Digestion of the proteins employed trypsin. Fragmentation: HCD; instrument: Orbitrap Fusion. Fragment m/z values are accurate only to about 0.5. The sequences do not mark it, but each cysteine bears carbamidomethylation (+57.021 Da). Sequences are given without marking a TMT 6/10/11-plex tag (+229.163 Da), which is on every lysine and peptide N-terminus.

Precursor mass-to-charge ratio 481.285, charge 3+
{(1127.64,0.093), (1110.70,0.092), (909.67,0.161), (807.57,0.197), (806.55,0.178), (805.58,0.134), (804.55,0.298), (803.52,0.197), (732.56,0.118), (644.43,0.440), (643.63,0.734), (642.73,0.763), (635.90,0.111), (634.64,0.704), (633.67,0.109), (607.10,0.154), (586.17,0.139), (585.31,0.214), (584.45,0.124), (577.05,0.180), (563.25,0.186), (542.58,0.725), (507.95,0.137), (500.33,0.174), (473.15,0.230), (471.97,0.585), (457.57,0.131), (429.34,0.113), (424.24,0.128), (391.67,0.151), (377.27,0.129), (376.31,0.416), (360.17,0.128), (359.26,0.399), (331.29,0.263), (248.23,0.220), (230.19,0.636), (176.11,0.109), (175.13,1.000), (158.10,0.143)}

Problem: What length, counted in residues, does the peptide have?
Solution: 8 amino acid residues.

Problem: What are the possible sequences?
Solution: EPEKPIDR, probability 99%

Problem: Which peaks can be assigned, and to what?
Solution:
  175.13 y1
  500.33 y4
  429.34 y5^2
  542.58 y7^2
  359.26 b1
  585.31 b3
  471.97 b4^2
  577.05 b6^2
  634.64 b7^2
  158.10 y1-17
  331.29 a1
  360.17 b1 M+1

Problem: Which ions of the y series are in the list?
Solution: y1, y4, y5 and y7.

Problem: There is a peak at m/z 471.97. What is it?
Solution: You are looking at b4^2 at m/z 471.97, which corresponds to the first 4 residues (EPEK), charge 2+.

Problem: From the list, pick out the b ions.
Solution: b1, b3, b4, b6 and b7.